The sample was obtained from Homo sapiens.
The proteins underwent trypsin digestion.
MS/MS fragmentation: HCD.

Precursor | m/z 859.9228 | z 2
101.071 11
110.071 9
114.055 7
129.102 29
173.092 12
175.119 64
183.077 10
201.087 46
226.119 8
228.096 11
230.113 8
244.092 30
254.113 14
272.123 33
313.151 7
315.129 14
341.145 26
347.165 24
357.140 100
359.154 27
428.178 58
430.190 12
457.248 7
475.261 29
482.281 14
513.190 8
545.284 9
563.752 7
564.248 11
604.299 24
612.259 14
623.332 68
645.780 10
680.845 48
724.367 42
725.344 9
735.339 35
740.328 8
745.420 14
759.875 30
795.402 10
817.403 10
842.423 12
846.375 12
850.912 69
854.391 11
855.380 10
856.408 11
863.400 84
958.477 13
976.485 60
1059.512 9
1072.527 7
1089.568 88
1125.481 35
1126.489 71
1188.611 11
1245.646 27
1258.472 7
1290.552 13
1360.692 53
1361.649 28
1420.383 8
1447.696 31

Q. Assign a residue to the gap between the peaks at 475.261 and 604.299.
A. Spacing 129.038 -> glutamate (E), residue mass 129.043.

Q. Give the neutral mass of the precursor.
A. The expression (m/z − 1.00728) × 2 evaluates to 1717.831 Da.

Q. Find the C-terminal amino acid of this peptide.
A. The residue is arginine (R).

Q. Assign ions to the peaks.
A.
175.12	y1 +R
347.17	y3 +GD
475.26	y4 +K
604.30	y5 +E
735.34	y6 +M
863.40	y7 +Q
976.49	y8 +I
1089.57	y9 +L
545.28	y9^2+
1245.65	y11 +GV
623.33	y11^2+
1360.69	y12 +N[Deamidated]
680.85	y12^2+
1447.70	y13 +S
724.37	y13^2+
759.88	y14^2+ +A
795.40	y15^2+ +A
201.09	b2 +EA
272.12	b3 +A
359.15	b4 +S
457.25	y4-H2O
846.38	y7-NH3
958.48	y8-H2O
1072.53	y9-NH3
183.08	b2-H2O
254.11	b3-H2O
341.15	b4-H2O
513.19	b6-H2O
612.26	b7-H2O
725.34	b8-H2O
173.09	a2
850.91	parent-H2O^2+
230.11	internal AAS
430.19	internal EKGD
101.07	imm Q

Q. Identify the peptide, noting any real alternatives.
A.
  EAASN[Deamidated]GVLIQMEKGDR, very high

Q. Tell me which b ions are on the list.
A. b2, b3 and b4.

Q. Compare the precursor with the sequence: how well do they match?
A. Calculation gives m/z 859.9225, hence an error of +0.3 ppm.

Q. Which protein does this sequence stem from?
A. Cerebellin-1 (CBLN1, P23435), residues 151 to 166.